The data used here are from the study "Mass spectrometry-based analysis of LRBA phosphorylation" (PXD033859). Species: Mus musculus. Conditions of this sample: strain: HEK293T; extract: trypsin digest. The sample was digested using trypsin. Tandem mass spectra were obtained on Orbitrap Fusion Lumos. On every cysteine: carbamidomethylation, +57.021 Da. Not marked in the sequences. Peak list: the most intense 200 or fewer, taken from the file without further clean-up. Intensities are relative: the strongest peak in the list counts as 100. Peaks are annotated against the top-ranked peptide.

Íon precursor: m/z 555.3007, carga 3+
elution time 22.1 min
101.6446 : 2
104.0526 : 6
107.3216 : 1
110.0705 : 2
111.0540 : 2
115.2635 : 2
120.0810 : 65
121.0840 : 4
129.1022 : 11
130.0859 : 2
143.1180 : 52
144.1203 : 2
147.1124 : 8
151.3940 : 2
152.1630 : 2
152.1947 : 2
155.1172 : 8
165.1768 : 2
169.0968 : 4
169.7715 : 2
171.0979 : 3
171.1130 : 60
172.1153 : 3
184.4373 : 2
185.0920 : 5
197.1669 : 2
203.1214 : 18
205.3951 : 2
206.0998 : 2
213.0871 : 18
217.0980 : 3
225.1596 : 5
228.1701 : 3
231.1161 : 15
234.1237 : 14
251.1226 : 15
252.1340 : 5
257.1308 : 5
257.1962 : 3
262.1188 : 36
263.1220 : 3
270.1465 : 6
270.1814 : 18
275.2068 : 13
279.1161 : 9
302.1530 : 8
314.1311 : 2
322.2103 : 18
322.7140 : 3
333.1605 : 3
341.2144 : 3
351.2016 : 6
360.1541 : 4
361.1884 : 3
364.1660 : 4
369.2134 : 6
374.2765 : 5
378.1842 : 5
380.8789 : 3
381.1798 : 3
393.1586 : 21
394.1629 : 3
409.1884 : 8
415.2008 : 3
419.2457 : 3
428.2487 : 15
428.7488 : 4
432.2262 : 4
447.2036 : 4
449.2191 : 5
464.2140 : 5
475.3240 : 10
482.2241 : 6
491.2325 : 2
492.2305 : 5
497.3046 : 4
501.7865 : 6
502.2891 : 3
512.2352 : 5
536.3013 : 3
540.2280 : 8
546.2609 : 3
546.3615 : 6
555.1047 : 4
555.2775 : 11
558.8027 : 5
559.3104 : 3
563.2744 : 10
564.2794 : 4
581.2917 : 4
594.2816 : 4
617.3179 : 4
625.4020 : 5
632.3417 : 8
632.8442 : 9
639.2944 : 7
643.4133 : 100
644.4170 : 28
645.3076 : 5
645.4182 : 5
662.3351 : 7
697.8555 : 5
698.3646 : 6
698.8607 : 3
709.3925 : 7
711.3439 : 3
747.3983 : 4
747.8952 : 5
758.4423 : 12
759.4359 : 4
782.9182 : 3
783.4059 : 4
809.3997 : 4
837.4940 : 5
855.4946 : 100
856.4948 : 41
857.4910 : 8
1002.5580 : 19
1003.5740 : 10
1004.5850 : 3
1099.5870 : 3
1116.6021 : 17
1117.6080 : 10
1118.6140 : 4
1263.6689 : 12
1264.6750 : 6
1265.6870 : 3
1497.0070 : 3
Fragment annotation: y1 +K at 147.1124, y2 +K at 275.2068, y3 +V at 374.2765, y4 +T at 475.3240, y5 +A at 546.3615, y6 +P at 643.4133, y6(2+) at 322.2103, y7 +D at 758.4423, y8 +P at 855.4946, y8(2+) at 428.2487, y9 +F at 1002.5580, y9(2+) at 501.7865, y10 +N at 1116.6021, y10(2+) at 558.8027, y11 +F at 1263.6689, y11(2+) at 632.3417, y12(2+) +M at 697.8555, y13(2+) +V at 747.3983, y14(2+) +A at 782.9182, b2 +VA at 171.1130, b3 +V at 270.1814, b6 +MFN at 662.3351, b7 +F at 809.3997, y1-H2O at 129.1022, y1-NH3 at 130.0859, y2-H2O at 257.1962, y6-H2O at 625.4020, y8-H2O at 837.4940, y8-H2O(2+) at 419.2457, y10-NH3 at 1099.5870, b6-NH3 at 645.3076, a2 at 143.1180, internal-PA at 169.0968, internal-PD-CO at 185.0920, internal-VM-CO at 203.1214, internal-PD at 213.0871, internal-VK at 228.1701, internal-VM at 231.1161, internal-FN-CO at 234.1237, internal-MF-CO at 251.1226, internal-PAT-H2O at 252.1340, internal-FN at 262.1188, internal-PAT at 270.1465, internal-MF at 279.1161, internal-AVM at 302.1530, internal-FPD at 360.1541, internal-PATV at 369.2134, internal-VMF at 378.1842, internal-PDPA at 381.1798, internal-MFN at 393.1586, internal-FNF at 409.1884, internal-AVMF at 449.2191, internal-PDPAT at 482.2241, internal-VMFN at 492.2305, internal-PATVK at 497.3046, internal-MFNF at 540.2280, internal-PDPATV at 581.2917, imm(M) at 104.0526, imm(F) at 120.0810, imm(F) 13C at 121.0840, a2 13C at 144.1203, b2 13C at 172.1153, internal-FN 13C at 263.1220, y6(2+) 13C at 322.7140, internal-MFN 13C at 394.1629, y8(2+) 13C at 428.7488, y9(2+) 13C at 502.2891, y11(2+) 13C at 632.8442, y6 13C at 644.4170, y6 13C2 at 645.4182, y13(2+) 13C at 747.8952, y8 13C at 856.4948, y8 13C2 at 857.4910, y10 13C at 1117.6080, y10 13C2 at 1118.6140, y11 13C at 1264.6750, y11 13C2 at 1265.6870
ID: VAVMFNFPDPATVKK
Est. probability: 99%
Calculated monoisotopic mass: 1662.8803 Da
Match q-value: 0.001
Source protein: Lipopolysaccharide-responsive and beige-like anchor protein (Lrba, Q9ESE1)
Species: Mus musculus
Observed mass: 1662.880 Da
Stretches of unproven order: none